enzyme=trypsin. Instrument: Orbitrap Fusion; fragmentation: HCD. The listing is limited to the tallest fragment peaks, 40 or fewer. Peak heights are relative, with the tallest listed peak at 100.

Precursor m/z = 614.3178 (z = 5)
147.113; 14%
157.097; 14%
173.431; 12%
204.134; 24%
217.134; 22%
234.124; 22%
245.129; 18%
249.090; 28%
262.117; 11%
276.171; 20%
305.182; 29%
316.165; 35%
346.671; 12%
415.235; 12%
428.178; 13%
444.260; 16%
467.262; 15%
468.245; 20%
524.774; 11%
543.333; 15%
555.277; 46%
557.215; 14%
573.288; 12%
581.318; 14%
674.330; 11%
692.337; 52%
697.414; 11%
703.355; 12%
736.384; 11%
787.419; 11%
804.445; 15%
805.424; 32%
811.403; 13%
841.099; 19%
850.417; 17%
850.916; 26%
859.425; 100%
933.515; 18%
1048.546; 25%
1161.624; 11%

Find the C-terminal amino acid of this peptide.
Lysine, written K.

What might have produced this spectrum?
{"M(ox)TAVKPFAVNFKPSNEEIDKLHSYTGK": "confident, 99%"}

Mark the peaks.
  147.113 y1
  204.134 y2
  305.182 y3
  468.245 y4
  555.277 y5
  692.337 y6
  346.671 y6^2
  805.424 y7
  933.515 y8
  467.262 y8^2
  1048.546 y9
  524.774 y9^2
  1161.624 y10
  581.318 y10^2
  859.425 y15^2
  573.288 y15^3
  841.099 y22^3
  249.090 b2
  674.330 y6-18
  787.419 y7-18
  850.417 y15-18^2
  850.916 y15-17^2
  217.134 int(PF-28)
  234.124 int(NF-28)
  245.129 int(PF)
  262.117 int(NF)
  276.171 int(FK)
  316.165 int(PFA)
  415.235 int(PFAV)
  428.178 int(PSNE)
  444.260 int(KPFA)